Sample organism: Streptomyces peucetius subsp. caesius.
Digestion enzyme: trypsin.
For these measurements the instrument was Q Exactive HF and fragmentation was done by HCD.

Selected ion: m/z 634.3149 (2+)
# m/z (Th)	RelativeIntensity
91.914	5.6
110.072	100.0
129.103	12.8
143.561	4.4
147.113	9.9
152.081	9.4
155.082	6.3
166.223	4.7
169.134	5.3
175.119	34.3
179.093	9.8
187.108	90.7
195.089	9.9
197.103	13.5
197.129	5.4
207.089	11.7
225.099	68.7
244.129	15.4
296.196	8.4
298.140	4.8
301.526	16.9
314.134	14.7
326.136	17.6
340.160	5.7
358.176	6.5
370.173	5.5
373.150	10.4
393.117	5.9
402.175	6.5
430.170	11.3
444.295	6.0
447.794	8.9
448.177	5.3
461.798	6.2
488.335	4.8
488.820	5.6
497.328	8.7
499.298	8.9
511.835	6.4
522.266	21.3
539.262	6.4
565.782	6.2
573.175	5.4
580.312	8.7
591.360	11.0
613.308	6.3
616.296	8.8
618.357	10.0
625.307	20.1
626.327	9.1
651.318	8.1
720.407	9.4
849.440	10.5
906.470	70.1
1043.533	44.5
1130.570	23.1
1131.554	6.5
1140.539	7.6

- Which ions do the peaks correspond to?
  175.119 (y1), 444.295 (y4), 591.360 (y5), 720.407 (y6), 849.440 (y7), 906.470 (y8), 1043.533 (y9), 522.266 (y9²⁺), 1130.570 (y10), 565.782 (y10²⁺), 225.099 (b2), 207.089 (b2-H2O), 197.103 (a2), 625.307 (parent-H2O²⁺), 195.089 (internal-HG), 110.072 (imm. H)

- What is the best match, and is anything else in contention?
  HSHGEEFAVVR (99%)

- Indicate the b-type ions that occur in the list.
  b2.

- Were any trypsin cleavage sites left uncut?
  None were missed.